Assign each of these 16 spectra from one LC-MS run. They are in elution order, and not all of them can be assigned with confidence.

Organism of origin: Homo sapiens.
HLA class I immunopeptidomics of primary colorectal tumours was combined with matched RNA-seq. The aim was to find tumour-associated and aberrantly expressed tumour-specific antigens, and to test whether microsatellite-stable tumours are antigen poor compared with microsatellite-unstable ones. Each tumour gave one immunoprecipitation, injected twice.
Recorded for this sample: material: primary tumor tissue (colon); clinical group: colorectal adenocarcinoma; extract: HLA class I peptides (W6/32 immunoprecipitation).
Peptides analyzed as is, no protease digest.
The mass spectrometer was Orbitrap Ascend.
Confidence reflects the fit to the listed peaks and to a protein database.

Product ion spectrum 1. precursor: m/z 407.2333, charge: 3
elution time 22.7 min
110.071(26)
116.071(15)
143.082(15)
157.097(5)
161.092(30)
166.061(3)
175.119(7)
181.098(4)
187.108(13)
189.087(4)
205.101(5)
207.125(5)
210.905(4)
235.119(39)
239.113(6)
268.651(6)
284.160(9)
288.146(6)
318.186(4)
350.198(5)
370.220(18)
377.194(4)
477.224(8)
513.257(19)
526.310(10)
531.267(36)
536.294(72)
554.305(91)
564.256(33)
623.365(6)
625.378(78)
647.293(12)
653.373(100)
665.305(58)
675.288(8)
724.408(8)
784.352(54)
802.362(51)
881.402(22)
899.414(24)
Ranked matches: none found
Measured neutral mass: 1218.678 Da
Part of the spectrum fits: STMPHTSGMNR (3+), giving y1 175.119, b2 189.087, y4 477.224, y5 564.256, y6 665.305, y7 802.362, y8 899.414

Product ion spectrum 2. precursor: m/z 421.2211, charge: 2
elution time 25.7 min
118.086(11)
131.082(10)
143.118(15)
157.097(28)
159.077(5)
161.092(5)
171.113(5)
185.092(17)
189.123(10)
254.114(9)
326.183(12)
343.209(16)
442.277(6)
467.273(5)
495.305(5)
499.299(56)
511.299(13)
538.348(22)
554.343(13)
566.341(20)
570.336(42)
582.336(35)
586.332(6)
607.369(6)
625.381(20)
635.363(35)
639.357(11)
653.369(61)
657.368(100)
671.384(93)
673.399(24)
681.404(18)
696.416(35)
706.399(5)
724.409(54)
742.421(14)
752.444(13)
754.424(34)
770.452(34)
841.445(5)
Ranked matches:
* CRLGPGAPA 0.35
Measured neutral mass: 840.428 Da
Peak assignments: [(582.336, "y7")]

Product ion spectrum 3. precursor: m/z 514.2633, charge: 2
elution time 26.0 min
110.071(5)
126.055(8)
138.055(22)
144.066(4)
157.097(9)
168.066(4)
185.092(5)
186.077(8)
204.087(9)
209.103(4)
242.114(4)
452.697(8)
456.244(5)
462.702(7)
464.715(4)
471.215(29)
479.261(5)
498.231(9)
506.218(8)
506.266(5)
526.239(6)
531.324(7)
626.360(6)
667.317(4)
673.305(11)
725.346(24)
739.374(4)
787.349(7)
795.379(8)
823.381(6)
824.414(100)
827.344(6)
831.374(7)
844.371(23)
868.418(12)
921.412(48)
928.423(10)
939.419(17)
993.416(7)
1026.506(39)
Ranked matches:
* AHSVSGQQTL 0.35
Measured neutral mass: 1026.512 Da
Peak assignments: [(110.071, "H immonium"), (209.103, "b2"), (667.317, "b7"), (795.379, "b8")]

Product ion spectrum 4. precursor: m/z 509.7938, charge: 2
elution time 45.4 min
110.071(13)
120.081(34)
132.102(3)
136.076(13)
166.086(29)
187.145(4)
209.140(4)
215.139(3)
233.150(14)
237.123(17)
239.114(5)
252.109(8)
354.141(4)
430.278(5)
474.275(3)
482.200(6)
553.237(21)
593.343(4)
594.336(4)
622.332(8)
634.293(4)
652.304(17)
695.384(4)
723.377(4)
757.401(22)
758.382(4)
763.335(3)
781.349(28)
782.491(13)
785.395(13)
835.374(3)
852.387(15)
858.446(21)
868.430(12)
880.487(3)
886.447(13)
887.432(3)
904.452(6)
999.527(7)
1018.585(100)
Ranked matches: not identified
Measured neutral mass: 1017.573 Da
Part of the spectrum fits: THDQAVEAF (2+), giving y1 166.086, y2 237.123, b2 239.114, b3 354.141, b4 482.200, b5 553.237, b6 652.304, b7 781.349, b8 852.387

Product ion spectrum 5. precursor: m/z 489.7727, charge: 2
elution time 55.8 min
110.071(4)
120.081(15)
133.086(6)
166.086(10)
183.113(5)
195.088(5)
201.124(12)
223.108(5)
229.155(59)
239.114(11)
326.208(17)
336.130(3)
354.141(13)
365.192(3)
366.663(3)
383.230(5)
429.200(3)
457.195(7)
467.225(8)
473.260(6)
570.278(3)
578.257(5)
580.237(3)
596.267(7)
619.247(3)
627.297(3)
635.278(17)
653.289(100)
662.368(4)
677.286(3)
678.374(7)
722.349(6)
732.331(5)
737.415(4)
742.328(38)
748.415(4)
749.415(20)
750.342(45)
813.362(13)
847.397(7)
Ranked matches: unassigned
Measured neutral mass: 977.531 Da
Part of the spectrum fits: THDLEGPPL (2+), giving y2 229.155, b2 239.114, y3 326.208, b3 354.141, y4 383.230, b4 467.225, b5 596.267, b6 653.289, b7 750.342, b8 847.397

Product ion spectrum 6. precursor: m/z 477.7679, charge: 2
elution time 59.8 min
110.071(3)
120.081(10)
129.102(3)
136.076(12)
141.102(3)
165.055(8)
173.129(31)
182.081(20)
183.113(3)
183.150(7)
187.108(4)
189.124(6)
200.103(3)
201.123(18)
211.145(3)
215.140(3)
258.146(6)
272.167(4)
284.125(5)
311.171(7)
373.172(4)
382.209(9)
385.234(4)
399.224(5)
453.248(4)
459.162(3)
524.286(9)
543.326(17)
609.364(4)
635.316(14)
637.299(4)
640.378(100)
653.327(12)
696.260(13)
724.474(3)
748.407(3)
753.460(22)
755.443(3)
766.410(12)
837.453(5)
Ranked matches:
* APAAAPSSLAV 0.90
Mass error: +3.2 ppm; Protein: Small integral membrane protein 10-like protein 1 (SMIM10L1, P0DMW3); Organism: Homo sapiens; Measured neutral mass: 953.521 Da
Peak assignments: [(141.102, "a2"), (189.124, "y2"), (311.171, "b4"), (382.209, "b5"), (635.316, "b8-H2O"), (653.327, "b8"), (748.407, "b9-H2O"), (766.410, "b9"), (837.453, "b10")]

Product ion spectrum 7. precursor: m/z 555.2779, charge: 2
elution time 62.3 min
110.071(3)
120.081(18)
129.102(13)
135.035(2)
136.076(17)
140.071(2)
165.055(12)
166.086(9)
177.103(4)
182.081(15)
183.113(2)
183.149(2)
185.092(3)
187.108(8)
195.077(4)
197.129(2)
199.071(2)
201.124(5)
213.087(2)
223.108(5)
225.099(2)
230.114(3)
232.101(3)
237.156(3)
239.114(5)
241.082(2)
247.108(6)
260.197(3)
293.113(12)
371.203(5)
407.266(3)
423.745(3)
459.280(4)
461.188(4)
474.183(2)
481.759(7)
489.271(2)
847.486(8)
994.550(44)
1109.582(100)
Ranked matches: unknown
Measured neutral mass: 1108.541 Da

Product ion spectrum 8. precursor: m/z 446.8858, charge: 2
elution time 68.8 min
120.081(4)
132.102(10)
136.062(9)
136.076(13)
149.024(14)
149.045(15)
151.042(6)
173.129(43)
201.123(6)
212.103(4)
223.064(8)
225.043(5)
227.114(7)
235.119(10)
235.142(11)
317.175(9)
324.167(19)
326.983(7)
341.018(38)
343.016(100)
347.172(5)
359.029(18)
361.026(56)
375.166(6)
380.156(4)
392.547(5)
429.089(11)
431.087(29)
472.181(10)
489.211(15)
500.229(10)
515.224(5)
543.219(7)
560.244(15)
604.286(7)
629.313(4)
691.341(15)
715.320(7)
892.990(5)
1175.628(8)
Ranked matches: unassigned
Measured neutral mass: 891.757 Da

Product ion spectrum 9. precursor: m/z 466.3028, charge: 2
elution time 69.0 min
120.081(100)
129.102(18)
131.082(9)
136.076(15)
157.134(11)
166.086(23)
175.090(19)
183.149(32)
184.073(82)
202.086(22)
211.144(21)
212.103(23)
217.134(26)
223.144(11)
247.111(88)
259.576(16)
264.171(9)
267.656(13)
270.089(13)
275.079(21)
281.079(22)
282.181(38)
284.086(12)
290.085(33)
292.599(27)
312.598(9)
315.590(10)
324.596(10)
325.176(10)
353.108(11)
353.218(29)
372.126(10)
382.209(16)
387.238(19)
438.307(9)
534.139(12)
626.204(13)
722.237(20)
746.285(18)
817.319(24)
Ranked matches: unassigned
Measured neutral mass: 930.591 Da

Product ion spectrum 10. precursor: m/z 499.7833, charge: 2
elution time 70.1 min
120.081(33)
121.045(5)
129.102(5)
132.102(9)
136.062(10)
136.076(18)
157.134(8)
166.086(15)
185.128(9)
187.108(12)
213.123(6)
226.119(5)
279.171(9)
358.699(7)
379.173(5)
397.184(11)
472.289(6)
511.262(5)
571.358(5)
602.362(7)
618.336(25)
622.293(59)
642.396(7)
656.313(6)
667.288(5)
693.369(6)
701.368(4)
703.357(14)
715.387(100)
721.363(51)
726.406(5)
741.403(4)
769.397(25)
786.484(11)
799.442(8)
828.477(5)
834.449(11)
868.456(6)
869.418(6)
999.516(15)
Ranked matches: none found
Measured neutral mass: 997.552 Da

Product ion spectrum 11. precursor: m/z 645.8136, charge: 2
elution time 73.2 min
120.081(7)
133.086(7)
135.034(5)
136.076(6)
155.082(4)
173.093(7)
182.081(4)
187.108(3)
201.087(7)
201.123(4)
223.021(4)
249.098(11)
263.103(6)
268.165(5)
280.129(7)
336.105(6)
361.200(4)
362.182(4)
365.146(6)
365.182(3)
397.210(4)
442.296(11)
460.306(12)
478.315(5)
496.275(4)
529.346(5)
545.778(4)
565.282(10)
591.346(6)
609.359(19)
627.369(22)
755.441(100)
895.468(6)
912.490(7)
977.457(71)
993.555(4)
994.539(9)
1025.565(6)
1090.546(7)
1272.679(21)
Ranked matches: unassigned
Measured neutral mass: 1289.613 Da

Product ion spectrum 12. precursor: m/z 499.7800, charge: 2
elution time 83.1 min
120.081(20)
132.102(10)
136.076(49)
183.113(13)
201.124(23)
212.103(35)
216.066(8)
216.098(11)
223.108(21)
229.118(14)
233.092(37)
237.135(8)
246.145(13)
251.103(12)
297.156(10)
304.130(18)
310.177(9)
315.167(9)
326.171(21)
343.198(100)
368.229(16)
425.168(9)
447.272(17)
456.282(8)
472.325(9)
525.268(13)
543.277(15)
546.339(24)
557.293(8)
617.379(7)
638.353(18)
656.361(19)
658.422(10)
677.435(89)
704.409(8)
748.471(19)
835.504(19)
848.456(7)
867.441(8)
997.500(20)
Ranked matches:
* AGSLDLVPGGL 0.90
* EVVSQIPNL 0.10
Mass error: +1.0 ppm; Measured neutral mass: 997.545 Da
Peak assignments under the best match: [(132.102, "y1"), (212.103, "internal PGG"), (216.098, "b3"), (246.145, "y3"), (343.198, "y4"), (557.293, "b6"), (638.353, "b7-H2O"), (656.361, "b7")]

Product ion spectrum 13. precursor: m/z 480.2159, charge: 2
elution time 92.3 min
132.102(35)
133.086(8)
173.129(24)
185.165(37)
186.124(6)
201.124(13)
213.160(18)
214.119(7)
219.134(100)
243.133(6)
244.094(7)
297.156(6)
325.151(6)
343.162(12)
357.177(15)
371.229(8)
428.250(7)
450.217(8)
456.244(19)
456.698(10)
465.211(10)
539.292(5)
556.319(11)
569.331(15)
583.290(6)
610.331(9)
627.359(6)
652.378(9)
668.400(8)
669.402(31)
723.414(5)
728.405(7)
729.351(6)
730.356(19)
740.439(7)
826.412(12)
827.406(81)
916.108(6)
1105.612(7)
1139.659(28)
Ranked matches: unassigned
Measured neutral mass: 958.417 Da

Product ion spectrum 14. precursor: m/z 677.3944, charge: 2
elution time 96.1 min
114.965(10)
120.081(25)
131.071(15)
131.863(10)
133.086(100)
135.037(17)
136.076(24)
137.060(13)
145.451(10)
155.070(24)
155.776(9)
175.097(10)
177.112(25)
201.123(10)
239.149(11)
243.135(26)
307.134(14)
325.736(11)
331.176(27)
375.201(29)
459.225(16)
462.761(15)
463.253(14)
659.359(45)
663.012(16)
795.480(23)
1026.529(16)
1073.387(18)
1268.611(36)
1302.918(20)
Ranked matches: no peptide assigned
Measured neutral mass: 1352.774 Da

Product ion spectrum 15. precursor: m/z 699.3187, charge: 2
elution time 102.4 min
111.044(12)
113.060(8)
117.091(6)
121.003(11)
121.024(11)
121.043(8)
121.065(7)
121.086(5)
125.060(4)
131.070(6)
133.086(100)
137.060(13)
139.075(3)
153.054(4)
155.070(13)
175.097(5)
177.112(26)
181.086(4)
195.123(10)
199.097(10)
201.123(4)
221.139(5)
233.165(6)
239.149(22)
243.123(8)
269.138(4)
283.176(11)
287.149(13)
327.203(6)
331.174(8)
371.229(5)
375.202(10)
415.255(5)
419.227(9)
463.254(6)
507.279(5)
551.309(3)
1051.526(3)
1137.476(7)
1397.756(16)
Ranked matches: unassigned
Measured neutral mass: 1396.623 Da

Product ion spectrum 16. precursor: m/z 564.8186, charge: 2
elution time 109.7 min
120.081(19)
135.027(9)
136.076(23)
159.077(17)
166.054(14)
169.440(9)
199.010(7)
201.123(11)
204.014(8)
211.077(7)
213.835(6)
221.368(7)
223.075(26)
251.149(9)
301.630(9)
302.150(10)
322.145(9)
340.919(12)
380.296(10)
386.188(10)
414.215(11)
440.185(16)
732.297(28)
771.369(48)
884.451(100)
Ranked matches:
* IHYIDELLI 0.70
Measured neutral mass: 1127.623 Da
Peak assignments: [(136.076, "Y immonium"), (251.149, "b2"), (386.188, "b6++"), (414.215, "b3"), (771.369, "b6"), (884.451, "b7")]